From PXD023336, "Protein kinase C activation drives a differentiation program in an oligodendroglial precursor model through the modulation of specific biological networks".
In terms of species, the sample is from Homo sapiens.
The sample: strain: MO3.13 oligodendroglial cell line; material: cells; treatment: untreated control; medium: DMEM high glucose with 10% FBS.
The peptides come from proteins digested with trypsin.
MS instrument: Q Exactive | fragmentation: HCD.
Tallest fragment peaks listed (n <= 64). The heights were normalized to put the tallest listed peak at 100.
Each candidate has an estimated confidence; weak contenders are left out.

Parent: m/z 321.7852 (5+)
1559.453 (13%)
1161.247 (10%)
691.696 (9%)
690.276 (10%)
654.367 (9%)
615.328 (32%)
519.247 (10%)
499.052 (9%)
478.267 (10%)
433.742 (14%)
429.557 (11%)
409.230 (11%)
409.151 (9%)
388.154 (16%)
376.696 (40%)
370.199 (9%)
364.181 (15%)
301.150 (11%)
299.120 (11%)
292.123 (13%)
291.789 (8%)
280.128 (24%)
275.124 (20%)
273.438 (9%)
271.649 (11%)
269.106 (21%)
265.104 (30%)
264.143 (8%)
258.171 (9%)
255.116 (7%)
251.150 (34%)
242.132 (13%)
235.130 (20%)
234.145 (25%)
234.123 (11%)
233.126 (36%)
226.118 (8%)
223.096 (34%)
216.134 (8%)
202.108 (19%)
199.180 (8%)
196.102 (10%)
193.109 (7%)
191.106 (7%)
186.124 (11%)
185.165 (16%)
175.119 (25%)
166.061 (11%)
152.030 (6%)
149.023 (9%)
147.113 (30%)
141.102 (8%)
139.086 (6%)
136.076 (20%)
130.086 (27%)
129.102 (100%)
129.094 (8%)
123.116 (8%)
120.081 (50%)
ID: GKDQVVILHHMLSK
Conf.: firm, 99%
Molecular formula: C71H121N21O19S; Calculated mass: 1603.8868 Da; Matched intensity: 30%; Bonds covered: 7 of 13; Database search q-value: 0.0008; Source protein: RNA cytidine acetyltransferase (NAT10, Q9H0A0); Location: 33-46; Observed mass: 1603.890 Da; Order not fixed by the main ion series: G1-K2, Q4-L8, M11-L12
Fragment assignments: y1-H2O+ = 129.102, y1-NH3+ = 130.086, y1+ = 147.113, b2+ = 186.124, y2-H2O+ = 216.134, y2+ = 234.145, b3+ = 301.150, y6++ = 376.696, y4+ = 478.267, y5+ = 615.328